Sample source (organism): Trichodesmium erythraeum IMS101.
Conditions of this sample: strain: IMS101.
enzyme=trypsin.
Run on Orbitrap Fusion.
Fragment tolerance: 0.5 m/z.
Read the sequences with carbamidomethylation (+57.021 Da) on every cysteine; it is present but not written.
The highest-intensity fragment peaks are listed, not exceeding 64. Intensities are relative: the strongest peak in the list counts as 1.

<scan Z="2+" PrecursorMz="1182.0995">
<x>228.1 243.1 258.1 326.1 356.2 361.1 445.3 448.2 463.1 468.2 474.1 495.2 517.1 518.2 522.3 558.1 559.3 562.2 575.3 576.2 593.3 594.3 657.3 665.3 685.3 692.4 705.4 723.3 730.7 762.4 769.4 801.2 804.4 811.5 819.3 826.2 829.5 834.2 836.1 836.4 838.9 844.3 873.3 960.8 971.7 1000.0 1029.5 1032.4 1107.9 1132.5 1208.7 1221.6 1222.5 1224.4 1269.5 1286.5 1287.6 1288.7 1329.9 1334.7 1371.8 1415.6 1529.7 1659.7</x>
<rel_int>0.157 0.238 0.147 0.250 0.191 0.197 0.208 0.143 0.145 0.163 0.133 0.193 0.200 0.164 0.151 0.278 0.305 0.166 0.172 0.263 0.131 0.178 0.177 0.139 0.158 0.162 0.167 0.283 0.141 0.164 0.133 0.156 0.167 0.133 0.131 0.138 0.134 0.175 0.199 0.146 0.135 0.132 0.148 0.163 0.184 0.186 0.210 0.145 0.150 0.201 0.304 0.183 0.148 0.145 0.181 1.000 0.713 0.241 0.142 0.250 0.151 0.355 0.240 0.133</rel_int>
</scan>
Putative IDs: {"IQSYTLEIEPGNTILECLNR": "90%"}
Modifications: only the fixed ones
Formula: C102H167N27O35S
Intensity explained: 28%
Bond coverage: 7 of 19
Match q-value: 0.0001
Protein: Fumarate reductase iron-sulfur subunit (Tery_3726, Q10Y92)
Position in protein: 18-37
Protein's organism: Trichodesmium erythraeum
Annotated peaks:
474.1: b4-18
562.2: y4
575.3: b5-18
576.2: b5-17
593.3: b5
804.4: y6
829.5: y14^2
1132.5: y9
1269.5: y11-17
1286.5: y11
1287.6: y11 isotope
1415.6: y12